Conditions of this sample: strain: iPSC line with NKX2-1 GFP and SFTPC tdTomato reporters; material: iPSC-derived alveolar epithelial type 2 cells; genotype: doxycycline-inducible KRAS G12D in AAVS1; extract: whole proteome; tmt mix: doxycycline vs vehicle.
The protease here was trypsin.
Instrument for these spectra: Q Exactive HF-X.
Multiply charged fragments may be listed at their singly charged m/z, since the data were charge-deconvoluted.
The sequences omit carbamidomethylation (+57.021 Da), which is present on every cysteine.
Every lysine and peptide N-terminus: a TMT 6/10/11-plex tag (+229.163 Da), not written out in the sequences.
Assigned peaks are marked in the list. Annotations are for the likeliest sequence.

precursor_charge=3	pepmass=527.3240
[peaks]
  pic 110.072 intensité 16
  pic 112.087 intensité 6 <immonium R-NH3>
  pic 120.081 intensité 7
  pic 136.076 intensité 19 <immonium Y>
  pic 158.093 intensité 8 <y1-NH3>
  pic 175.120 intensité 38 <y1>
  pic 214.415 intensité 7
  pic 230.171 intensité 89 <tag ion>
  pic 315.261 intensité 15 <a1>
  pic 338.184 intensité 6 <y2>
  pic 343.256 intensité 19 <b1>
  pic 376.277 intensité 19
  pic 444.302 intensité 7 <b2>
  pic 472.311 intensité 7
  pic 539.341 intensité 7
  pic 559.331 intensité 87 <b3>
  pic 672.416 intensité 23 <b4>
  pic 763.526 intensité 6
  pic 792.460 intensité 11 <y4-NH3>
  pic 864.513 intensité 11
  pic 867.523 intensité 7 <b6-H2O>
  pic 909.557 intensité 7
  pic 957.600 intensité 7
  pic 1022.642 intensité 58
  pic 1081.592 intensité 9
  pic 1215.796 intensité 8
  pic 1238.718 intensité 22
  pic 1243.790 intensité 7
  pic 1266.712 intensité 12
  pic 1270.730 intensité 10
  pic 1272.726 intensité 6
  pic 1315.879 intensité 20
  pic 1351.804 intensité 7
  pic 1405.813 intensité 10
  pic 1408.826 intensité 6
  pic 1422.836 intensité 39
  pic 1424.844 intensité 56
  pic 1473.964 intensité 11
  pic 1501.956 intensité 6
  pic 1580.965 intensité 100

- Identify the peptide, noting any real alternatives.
  ITDIVNKYR 0.99

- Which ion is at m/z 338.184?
  m/z 338.184 corresponds to y2, i.e. the last 2 residues (YR), charge 1+.

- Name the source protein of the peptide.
  Ral GTPase-activating protein subunit beta (RALGAPB, Q86X10), residues 1463 to 1471.